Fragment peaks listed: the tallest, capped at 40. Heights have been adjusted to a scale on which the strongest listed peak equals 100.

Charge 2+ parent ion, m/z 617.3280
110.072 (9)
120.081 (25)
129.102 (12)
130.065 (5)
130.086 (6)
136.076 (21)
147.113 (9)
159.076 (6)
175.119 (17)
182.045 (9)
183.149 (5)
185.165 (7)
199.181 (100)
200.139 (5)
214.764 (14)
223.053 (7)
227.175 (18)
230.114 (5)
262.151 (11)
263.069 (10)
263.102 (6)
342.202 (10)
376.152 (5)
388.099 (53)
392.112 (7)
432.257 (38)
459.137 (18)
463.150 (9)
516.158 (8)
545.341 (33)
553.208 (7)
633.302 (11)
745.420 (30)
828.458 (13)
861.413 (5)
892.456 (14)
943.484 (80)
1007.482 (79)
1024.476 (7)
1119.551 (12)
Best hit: LIDM(ox)EALGLSR
Conf.: 99%
Alternative assignments: -
Modified residues: oxidation on M4; Theoretical neutral mass: 1232.6435 Da; Error: -1.6 ppm; Matched intensity: 64%; Backbone bonds with an ion: 7 of 10; Measured neutral mass: 1232.641 Da; Order not shown by the fragments: E5-A6, G8-L9
Identified fragments: 175.119 [y_1], 199.181 [a_2], 227.175 [b_2], 262.151 [y_2], 263.069 [internal-DM(ox)], 342.202 [b_3], 376.152 [internal-IDM(ox)], 392.112 [internal-DM(ox)E], 432.257 [y_4], 463.150 [internal-DM(ox)EA], 545.341 [y_5], 745.420 [y_7], 828.458 [y_8-CH4SO], 892.456 [y_8], 943.484 [y_9-CH4SO], 1007.482 [y_9]

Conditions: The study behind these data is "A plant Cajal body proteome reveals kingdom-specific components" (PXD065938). Origin (species): Nicotiana benthamiana. Sample conditions: material: leaf; extract: streptavidin-enriched biotinylated proteins; treatment: biotin labelling; method: Q Exactive HF, top7; pooled peak list. Protease for the digest: trypsin. Fragments with a clear isotope pattern were recalculated as singly charged ions.